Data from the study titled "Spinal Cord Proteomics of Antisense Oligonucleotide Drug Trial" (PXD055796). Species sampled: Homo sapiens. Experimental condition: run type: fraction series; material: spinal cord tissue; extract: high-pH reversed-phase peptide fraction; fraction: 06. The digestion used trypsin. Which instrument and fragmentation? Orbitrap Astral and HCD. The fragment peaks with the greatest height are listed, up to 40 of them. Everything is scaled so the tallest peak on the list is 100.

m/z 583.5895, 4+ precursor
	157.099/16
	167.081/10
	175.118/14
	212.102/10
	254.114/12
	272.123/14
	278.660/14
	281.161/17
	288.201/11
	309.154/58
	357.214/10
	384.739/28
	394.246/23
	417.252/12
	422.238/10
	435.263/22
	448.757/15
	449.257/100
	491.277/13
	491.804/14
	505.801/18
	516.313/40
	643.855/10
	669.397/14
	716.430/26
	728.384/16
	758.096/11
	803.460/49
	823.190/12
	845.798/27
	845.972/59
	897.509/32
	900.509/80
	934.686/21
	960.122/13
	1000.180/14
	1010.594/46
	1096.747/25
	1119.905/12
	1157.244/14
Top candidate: (tmtpro)-NHLVEIPPNLPSSLVELR
How sure: confident, 99%
PTMs: a TMTpro tag on the N-terminus; Formula: C99[13C]7H176N26[15N]2O30; Calculated mass: 2330.3283 Da; Matched intensity: 60%; Cleavages seen: 11 of 17; Organism: Homo sapiens; Precursor neutral mass: 2330.329 Da; Residues the ladder does not order: N1-H2, P7-L10, S13-L14, V15-E16
Fragment ions: y1+ (175.118), y2+ (288.201), y4+ (516.313), y6+ (716.430), y7+ (803.460), y8+ (900.509), b2++ (278.660), b3+ (669.397), b4++ (384.739), b5+ (897.509), b5++ (449.257), b6+ (1010.594), b6++ (505.801), int(PN) (212.102), int(PSS-H2O) (254.114), int(PSS) (272.123), int(PPN) (309.154), int(IPPN) (422.238)